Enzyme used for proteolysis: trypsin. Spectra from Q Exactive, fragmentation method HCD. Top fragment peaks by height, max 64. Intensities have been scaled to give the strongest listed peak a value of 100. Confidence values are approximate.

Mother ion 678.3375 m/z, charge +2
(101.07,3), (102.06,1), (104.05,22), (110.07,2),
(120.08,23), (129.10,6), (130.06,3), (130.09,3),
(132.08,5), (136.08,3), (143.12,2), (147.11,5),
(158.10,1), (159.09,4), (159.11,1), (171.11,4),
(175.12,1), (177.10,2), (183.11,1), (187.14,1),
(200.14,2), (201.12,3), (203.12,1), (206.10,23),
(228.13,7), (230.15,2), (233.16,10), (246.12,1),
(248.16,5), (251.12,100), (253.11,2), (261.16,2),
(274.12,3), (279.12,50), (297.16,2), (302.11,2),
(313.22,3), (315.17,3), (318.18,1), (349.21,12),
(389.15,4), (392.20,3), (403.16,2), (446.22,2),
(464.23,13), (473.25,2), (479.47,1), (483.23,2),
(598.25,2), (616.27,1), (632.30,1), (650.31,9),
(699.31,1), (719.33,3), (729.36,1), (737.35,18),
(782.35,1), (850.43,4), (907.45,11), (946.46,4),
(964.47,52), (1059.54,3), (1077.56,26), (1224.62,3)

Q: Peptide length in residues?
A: The peptide has 12 residues.

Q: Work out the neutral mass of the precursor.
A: The expression (m/z − 1.00728) × 2 evaluates to 1354.660 Da.

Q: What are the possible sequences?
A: MFIGGLSWDTTK
Confidence: 0.99

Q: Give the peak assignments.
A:
y(1)+ 147.11
y(2)+ 248.16
y(3)+ 349.21
y(4)+ 464.23
y(5)+ 650.31
y(6)+ 737.35
y(7)+ 850.43
y(8)+ 907.45
y(9)+ 964.47
y(10)+ 1077.56
y(11)+ 1224.62
b(2)+ 279.12
b(3)+ 392.20
y(1)-H2O+ 129.10
y(1)-NH3+ 130.09
y(2)-H2O+ 230.15
y(4)-H2O+ 446.22
y(5)-H2O+ 632.30
y(6)-H2O+ 719.33
y(9)-H2O+ 946.46
y(10)-H2O+ 1059.54
a(2)+ 251.12
int. IG-CO 143.12
int. IG 171.11
int. LS-H2O 183.11
int. LS 201.12
int. IGG 228.13
int. FI-CO 233.16
int. SW-CO 246.12
int. FI 261.16
int. SW 274.12
int. WD 302.11
int. GGLS 315.17
int. FIG 318.18
int. SWD 389.15
int. WDT 403.16
immonium M 104.05
immonium F 120.08
immonium W 159.09

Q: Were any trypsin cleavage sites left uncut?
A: Zero.